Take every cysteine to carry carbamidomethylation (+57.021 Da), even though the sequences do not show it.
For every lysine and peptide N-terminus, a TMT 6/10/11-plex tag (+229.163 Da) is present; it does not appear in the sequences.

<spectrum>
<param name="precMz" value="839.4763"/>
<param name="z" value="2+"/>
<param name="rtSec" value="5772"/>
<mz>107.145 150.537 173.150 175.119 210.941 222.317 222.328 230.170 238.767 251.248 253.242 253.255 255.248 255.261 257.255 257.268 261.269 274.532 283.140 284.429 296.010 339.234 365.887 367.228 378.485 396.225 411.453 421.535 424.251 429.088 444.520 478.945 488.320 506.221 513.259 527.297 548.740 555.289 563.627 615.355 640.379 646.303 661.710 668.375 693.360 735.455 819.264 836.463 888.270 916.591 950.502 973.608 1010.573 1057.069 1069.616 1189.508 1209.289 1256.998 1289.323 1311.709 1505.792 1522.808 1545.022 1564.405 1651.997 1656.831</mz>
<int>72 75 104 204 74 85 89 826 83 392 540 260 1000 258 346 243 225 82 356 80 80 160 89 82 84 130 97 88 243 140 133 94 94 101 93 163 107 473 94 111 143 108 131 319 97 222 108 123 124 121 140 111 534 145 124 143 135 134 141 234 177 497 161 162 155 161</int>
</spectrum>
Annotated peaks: 175.119 y1; 230.170 intact tag; 283.140 internal PAN; 339.234 a1; 367.228 b1; 396.225 internal LPAN; 424.251 b2; 527.297 a3; 555.289 b3; 615.355 y5; 640.379 a4; 668.375 b4; 836.463 b6; 950.502 b7; 1010.573 y9; 1311.709 y12
Top hit: HGMLPANLLQAQR
Conf.: firm
Monoisotopic mass: 1676.9347 Da
Matched intensity: 33%
Cleavages seen: 8 of 12
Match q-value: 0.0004
Source protein: 6-phosphogluconate dehydrogenase, decarboxylating (A0A3Q2FZD7)
Location: 435-447
Stretches of unproven order: P5-A6, L9-Q12

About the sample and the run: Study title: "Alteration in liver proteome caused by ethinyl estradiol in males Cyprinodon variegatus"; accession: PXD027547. The sample material stems from Cyprinodon variegatus. Recorded for this sample: run type: fraction series; material: liver; sex: male; TMT mix: 5 ethinyl estradiol 100 ng/L pools and 5 solvent control (DMSO) pools; time: 7 days exposure. Proteins were proteolysed with trypsin. Instrument: LTQ Orbitrap Elite.